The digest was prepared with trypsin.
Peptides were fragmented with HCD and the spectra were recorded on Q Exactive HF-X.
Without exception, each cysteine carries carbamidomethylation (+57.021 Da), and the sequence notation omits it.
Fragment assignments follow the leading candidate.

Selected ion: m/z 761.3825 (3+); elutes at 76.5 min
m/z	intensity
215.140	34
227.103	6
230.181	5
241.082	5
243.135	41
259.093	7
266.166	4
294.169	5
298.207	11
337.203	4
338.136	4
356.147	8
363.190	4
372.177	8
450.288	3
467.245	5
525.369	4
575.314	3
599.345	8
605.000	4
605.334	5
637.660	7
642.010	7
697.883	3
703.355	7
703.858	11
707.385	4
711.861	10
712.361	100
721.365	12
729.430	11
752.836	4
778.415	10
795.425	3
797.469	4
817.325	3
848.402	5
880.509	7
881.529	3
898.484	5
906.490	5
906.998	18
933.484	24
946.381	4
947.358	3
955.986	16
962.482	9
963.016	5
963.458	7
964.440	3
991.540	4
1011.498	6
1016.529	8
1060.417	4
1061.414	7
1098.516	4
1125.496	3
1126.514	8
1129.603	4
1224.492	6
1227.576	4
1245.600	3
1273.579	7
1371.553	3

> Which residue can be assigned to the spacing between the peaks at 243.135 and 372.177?
Peak-to-peak difference 129.042; matches glutamate (E), residue mass 129.043.

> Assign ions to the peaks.
- 266.166: y2
- 337.203: y3
- 450.288: y4
- 707.385: y6
- 933.484: y8
- 467.245: y8++
- 1227.576: y10
- 778.415: y13++
- 955.986: y16++
- 637.660: y16+++
- 243.135: b2
- 372.177: b3
- 1016.529: y9-H3PO4
- 1129.603: y10-H3PO4
- 729.430: y13-H3PO4++
- 906.998: y16-H3PO4++
- 1011.498: y17-H2O++
- 215.140: a2
- 338.136: EEP-H2O internal
- 356.147: EEP internal

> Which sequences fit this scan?
LEEPEEPK[Label:2H(4)]VLT[Phospho]PEEQLADK[Label:2H(4)] 99%